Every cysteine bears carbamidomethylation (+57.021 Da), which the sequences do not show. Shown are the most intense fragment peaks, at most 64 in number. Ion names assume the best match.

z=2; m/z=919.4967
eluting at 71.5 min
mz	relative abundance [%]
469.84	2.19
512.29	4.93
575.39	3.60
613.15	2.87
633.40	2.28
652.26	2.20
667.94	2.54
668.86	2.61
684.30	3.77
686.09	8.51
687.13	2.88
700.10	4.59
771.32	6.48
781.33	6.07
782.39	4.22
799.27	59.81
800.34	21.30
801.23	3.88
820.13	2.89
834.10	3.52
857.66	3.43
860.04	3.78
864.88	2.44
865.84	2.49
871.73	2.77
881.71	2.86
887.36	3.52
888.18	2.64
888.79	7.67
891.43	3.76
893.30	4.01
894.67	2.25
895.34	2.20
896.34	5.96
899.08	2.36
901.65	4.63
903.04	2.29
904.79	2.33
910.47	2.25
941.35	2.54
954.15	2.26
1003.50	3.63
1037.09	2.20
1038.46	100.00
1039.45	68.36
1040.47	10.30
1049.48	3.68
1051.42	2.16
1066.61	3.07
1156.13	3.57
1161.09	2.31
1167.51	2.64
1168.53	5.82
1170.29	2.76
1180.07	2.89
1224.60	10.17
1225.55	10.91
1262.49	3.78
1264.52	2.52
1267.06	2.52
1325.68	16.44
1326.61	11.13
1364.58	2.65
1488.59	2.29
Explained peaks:
941.35 → y8
1038.46 → y9
1167.51 → y10
1224.60 → y11
1325.68 → y12
512.29 → b5
799.27 → b8
896.34 → b9
1262.49 → b13
652.26 → b7-H2O
781.33 → b8-H2O
800.34 → b8 13C
1039.45 → y9 13C
1326.61 → y12 13C
Suggested sequence: LDVAITGEPPPTATWLR picked at isotope +1
Probability: 90%
Also possible: none found
Modified residues: none
Molecular formula: C84H133N21O25
Calculated monoisotopic mass: 1835.9781 Da
Share of listed intensity explained: 64%
Backbone bonds with an ion: 6 of 16
Order not shown by the fragments: L1-I5, P10-A13, T14-R17

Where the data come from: The digesting enzyme was trypsin. Tandem mass spectra were obtained by CID. Expect fragment mass errors of up to 0.5 m/z.